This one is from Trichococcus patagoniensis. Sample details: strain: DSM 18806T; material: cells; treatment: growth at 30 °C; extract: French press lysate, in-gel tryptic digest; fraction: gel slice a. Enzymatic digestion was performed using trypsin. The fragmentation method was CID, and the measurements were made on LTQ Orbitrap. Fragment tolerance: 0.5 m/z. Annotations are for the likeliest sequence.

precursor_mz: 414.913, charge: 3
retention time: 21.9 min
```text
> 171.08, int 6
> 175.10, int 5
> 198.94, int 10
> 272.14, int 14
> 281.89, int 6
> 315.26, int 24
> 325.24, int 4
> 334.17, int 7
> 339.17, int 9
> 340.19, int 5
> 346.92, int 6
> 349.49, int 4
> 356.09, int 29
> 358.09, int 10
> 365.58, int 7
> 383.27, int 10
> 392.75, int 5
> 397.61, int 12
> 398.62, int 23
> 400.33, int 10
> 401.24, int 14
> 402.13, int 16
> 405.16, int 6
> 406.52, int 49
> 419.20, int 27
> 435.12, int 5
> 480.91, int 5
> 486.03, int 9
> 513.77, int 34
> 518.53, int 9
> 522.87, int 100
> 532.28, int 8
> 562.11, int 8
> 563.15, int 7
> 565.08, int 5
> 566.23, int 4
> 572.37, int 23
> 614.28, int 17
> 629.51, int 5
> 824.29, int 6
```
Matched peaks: 175.10 [y1]; 272.14 [y2]; 419.20 [y3]; 532.28 [y4]; 315.26 [y5²⁺]; 522.87 [y9²⁺]; 572.37 [y10²⁺]; 614.28 [b6]; 356.09 [b7²⁺]; 401.24 [y3-H2O]; 402.13 [y3-NH3]; 513.77 [y9-H2O²⁺]; 171.08 [a2]
Putative IDs:
1. VVEKGTPIFPR: almost certain
PTMs: none | Formula: C58H95N15O15 | Theoretical neutral mass: 1241.7132 Da | Intensity explained: 56% | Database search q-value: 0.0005 | Protein: Methionine--tRNA ligase (metG, A0A2T5IPC9) | Protein's organism: Trichococcus patagoniensis | Residues the ladder does not order: E3-T6